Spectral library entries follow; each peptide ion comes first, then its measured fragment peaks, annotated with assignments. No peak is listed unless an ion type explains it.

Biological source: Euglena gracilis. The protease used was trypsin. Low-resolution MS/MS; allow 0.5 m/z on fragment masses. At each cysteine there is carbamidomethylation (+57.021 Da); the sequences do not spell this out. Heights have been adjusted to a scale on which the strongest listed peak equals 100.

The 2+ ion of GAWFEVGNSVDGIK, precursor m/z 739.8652
315.1(30) (b3)
317.2(17) (y3)
432.2(8) (y4)
462.2(18) (b4)
531.3(7) (y5)
563.2(11) (a5)
591.2(25) (b5)
618.3(11) (y6)
673.3(7) (b6-NH3)
676.3(9) (y12++)
690.3(25) (b6)
730.8(6) (prec-H2O++)
732.4(8) (y7)
789.4(100) (y8)
790.4(8) (y8 isotope)
888.5(46) (y9)
1017.5(59) (y10)
1164.6(31) (y11)
1165.6(15) (y11 isotope)
Conf.: 99%

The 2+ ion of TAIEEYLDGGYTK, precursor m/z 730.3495
415.2(36) (b4)
640.3(99) (y6)
641.3(33) (y6 isotope)
644.8(58) (y11++)
753.4(100) (y7)
754.3(15) (y7 isotope)
916.4(59) (y8)
1045.5(44) (y9)
1174.5(98) (y10)
1175.5(72) (y10 isotope)
Conf.: 99%

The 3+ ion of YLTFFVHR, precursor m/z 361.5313
249.1(6) (a2)
295.1(8) (y2-NH3)
312.1(20) (y2)
350.2(10) (a3)
353.2(17) (y5++)
378.2(13) (b3)
411.2(20) (y3)
558.3(100) (y4)
705.4(34) (y5)
771.4(7) (b6)
806.4(31) (y6)
Conf.: 98%

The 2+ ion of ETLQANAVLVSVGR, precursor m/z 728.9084
344.1(18) (b3)
418.2(36) (y4)
472.2(67) (b4)
517.3(46) (y5)
525.2(24) (b5-H2O)
543.3(22) (b5)
614.3(51) (y12++)
630.4(100) (y6)
631.4(24) (y6 isotope)
639.3(17) (b6-H2O)
710.3(34) (b7-H2O)
800.5(33) (y8)
801.4(22) (y8 isotope)
809.4(35) (b8-H2O)
897.5(17) (y9-NH3)
914.5(86) (y9)
985.6(37) (y10)
1113.6(19) (y11)
Conf.: 99%